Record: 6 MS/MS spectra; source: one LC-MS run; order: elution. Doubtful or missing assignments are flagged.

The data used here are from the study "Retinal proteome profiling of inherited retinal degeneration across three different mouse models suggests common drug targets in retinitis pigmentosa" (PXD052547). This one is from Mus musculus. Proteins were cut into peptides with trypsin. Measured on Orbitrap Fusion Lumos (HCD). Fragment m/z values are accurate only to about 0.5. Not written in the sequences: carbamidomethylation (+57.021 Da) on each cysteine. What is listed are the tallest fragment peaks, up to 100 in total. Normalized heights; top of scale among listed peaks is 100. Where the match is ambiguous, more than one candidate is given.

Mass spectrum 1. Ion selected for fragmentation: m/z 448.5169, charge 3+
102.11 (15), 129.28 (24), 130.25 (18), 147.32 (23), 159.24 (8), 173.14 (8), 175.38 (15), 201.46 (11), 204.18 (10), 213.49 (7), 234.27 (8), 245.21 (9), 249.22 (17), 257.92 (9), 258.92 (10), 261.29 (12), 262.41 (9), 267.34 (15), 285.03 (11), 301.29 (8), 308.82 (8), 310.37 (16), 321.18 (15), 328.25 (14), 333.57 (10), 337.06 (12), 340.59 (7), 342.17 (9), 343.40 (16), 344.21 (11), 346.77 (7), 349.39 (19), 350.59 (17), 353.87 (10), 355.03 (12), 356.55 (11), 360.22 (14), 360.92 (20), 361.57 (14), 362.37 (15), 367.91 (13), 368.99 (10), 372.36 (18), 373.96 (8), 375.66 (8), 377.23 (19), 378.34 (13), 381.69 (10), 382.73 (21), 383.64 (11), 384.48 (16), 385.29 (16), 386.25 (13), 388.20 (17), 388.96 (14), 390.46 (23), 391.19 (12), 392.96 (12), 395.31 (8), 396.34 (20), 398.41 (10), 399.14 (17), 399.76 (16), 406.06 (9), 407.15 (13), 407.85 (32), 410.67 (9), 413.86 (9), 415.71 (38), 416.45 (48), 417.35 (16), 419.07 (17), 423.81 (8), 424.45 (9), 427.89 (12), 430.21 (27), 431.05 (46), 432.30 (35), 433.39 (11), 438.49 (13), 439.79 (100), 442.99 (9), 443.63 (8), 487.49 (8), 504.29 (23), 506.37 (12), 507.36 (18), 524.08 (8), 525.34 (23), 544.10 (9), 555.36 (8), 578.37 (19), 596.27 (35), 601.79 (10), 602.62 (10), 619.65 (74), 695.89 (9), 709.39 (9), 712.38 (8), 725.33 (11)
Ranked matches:
1) KECNEDCNFK: 0.90
Calculated mass: 1342.5282 Da
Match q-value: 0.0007
Measured neutral mass: 1342.529 Da
Identified fragments:
mz,ion
342.17,y5++

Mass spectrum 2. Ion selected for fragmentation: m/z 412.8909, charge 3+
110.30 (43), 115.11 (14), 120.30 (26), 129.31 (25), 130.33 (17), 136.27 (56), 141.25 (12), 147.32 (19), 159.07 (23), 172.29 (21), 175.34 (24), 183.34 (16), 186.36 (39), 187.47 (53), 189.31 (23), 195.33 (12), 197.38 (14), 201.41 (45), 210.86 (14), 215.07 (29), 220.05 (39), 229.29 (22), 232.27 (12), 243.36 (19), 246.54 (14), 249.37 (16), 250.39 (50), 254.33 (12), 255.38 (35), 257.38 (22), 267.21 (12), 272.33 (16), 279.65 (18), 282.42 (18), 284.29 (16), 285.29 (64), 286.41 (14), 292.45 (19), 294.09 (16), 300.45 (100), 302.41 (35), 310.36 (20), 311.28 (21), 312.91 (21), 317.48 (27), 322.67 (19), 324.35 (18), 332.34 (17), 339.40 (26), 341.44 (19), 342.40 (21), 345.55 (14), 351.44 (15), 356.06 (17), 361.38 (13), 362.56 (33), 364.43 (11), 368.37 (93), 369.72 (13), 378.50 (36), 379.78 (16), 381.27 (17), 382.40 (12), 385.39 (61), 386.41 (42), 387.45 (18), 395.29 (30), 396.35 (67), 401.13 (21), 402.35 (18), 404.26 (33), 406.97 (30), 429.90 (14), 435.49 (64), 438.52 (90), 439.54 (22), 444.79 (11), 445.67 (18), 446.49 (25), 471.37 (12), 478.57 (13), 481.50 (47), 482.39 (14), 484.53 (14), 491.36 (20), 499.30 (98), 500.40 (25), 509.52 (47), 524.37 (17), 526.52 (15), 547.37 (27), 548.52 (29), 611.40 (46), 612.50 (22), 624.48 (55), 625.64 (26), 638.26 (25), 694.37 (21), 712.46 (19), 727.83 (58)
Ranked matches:
1) HFTILDAPGHK at M+1: 0.90
Calculated mass: 1234.6459 Da
Measured neutral mass: 1235.651 Da (M+1 peak)
Identified fragments:
mz,ion
368.37,b3-H2O+
438.52,y4+
285.29,b2+
624.48,y6+
250.39,b4++
509.52,y5+
481.50,b4-H2O+
110.30,imm(H)
255.38,y5++
120.30,imm(F)
625.64,y6+ iso1
129.31,y1-H2O+
439.54,y4+ iso1
257.38,a2+
312.91,y6++
147.32,y1+
341.44,y3+
324.35,y3-NH3+
284.29,y2+
482.39,b4-H2O+ iso1

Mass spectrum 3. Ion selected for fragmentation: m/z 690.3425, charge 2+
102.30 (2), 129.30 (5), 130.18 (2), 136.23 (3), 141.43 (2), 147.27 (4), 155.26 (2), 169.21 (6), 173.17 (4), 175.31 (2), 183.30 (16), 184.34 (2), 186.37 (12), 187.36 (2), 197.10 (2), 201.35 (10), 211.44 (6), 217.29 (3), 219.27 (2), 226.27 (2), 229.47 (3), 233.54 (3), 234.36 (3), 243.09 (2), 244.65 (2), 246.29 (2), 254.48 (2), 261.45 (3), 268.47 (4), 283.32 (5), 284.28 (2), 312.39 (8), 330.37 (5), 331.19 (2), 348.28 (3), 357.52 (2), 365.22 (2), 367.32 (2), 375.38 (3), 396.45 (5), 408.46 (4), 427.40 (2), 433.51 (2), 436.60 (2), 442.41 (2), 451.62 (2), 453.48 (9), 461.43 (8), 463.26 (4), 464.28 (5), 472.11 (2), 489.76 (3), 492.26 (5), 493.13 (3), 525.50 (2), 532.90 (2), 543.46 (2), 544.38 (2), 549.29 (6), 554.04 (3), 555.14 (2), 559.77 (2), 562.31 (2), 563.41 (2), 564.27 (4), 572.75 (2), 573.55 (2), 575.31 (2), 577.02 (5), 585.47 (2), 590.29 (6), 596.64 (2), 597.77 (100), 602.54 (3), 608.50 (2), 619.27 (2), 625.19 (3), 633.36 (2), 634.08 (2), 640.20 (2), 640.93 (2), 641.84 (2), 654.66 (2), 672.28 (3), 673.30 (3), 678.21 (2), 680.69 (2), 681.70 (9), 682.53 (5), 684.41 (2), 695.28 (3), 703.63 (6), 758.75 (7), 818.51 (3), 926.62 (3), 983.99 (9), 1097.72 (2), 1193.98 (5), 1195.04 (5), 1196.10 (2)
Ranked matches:
1) LSEMTDLENISK: 0.99
Calculated mass: 1378.6650 Da
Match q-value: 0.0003
Protein match: ABC-type organic anion transporter ABCA8A (Abca8a, Q8K442)
Protein positions: 545-556
Organism: Mus musculus
Measured neutral mass: 1378.670 Da
Identified fragments:
mz,ion
183.30,b2-H2O+
201.35,b2+
681.70,p-H2O++
312.39,b3-H2O+
703.63,y6+
129.30,y1-H2O+
147.27,y1+
234.36,y2+
217.29,y2-NH3+
818.51,y7+

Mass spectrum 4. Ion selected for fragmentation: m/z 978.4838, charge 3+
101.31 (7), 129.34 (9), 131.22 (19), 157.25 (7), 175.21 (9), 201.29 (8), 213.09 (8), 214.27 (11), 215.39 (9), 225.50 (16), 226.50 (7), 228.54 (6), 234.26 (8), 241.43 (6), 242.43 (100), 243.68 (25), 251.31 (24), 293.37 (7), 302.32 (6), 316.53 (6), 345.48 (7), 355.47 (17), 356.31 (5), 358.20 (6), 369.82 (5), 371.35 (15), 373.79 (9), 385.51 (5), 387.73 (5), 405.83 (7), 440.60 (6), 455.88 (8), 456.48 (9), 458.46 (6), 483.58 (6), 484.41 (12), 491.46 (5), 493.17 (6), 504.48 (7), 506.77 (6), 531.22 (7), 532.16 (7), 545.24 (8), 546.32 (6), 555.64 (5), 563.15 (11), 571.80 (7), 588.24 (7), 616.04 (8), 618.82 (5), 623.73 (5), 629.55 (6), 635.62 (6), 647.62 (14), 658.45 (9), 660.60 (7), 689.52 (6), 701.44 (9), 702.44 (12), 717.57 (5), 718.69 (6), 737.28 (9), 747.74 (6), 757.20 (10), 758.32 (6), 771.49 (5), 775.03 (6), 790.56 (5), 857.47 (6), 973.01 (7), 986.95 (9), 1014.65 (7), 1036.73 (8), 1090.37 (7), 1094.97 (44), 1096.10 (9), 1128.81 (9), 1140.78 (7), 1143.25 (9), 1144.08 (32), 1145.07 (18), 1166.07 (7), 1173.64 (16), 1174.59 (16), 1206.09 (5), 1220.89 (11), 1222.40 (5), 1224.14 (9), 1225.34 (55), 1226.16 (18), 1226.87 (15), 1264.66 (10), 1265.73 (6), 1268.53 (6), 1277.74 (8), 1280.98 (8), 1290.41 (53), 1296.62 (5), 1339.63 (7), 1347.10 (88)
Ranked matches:
1) EEDLEDGSKGGGDILKSLENTVTTAINK: 0.60
2) LQLEYVDVVFANRPDPNTPMEETVR at M+1: 0.10
Measured neutral mass: 2932.430 Da
Identified fragments, assuming the first:
mz,ion
1290.41,y12+
1094.97,b21++
1144.08,b22++
131.22,y2++
647.62,y6+
373.79,y7++
658.45,b19+++
1224.14,y24++
986.95,b19++

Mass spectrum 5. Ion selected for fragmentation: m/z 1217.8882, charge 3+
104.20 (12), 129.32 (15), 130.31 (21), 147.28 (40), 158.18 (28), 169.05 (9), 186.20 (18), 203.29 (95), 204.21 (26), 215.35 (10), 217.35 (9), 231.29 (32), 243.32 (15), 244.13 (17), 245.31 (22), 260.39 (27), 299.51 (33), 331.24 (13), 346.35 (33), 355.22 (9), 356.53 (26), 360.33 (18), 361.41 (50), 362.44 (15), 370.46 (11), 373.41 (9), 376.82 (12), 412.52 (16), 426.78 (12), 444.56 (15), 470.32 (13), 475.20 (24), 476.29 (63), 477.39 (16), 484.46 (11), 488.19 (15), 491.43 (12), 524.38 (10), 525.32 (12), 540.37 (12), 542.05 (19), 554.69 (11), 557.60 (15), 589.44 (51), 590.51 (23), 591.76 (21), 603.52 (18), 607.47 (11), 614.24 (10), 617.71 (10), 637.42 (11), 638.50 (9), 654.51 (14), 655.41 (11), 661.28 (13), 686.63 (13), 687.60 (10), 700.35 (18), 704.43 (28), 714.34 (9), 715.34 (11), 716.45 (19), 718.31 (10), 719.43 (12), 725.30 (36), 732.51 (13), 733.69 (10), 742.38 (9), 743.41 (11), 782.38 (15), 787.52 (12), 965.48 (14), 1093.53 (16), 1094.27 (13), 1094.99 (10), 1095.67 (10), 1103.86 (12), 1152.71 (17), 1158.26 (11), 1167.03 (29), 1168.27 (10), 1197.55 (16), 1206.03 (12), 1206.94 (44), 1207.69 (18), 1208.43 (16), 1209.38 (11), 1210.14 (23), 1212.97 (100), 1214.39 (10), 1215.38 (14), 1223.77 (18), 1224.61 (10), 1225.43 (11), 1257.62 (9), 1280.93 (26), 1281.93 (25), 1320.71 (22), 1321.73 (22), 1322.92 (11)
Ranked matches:
1) MVDEDQDEEEEKDSILGQLQNLQNM(ox)DLDTIK: 0.99
Calculated mass: 3650.6451 Da
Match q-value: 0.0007
Protein match: Complexin-4 (Cplx4, Q80WM3)
Protein positions: 109-139
Organism: Mus musculus
Measured neutral mass: 3650.643 Da
Identified fragments:
mz,ion
203.29,a2+
476.29,y4+
589.44,y5+
361.41,y3+
1206.94,y10+
147.28,y1+
725.30,y12++
346.35,b3+
231.29,b2+
704.43,y6+
260.39,y2+
475.20,b4+
1320.71,y11+
1321.73,y11+ iso1
1223.77,b21++
700.35,b6-H2O+
477.39,y4+ iso1
1093.53,y9+
243.32,y2-NH3+
362.44,y3+ iso1
965.48,y8+
104.20,imm(M)
718.31,b6+

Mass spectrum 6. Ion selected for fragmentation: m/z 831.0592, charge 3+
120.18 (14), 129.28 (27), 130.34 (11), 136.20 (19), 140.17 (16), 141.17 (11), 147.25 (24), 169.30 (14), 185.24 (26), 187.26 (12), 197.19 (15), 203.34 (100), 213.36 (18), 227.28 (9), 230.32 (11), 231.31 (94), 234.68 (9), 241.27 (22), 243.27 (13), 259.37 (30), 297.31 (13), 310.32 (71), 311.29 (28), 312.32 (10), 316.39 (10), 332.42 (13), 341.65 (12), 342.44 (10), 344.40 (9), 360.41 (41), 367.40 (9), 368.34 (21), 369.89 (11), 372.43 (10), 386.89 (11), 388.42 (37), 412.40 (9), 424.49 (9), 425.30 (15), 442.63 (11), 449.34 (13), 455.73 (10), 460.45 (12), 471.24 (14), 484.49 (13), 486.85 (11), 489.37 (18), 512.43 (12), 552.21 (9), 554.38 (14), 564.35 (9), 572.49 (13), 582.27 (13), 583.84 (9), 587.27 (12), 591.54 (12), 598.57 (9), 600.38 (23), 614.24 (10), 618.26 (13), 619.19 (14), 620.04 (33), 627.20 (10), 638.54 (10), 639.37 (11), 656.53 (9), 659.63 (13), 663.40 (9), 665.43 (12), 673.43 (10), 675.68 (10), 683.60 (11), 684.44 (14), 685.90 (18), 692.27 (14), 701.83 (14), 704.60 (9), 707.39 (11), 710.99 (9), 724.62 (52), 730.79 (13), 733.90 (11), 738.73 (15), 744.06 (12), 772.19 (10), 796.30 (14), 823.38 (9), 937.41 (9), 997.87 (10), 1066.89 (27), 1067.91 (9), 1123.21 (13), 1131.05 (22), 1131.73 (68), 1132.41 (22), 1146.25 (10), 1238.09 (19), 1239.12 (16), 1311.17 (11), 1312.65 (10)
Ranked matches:
1) TEEEEISLIHFFGEEYLDYK: 0.99
Calculated mass: 2490.1479 Da
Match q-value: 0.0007
Protein match: Protein-S-isoprenylcysteine O-methyltransferase (Icmt, Q9EQK7)
Protein positions: 247-266
Organism: Mus musculus
Measured neutral mass: 2490.156 Da
Identified fragments:
mz,ion
203.34,a2+
231.31,b2+
310.32,y2+
724.62,y11++
360.41,b3+
129.28,y1-H2O+
1066.89,y17++
147.25,y1+
600.38,b5-H2O+
136.20,imm(Y)
489.37,b4+
738.73,b12++
425.30,y3+
684.44,y5-NH3+
120.18,imm(F)
591.54,b10++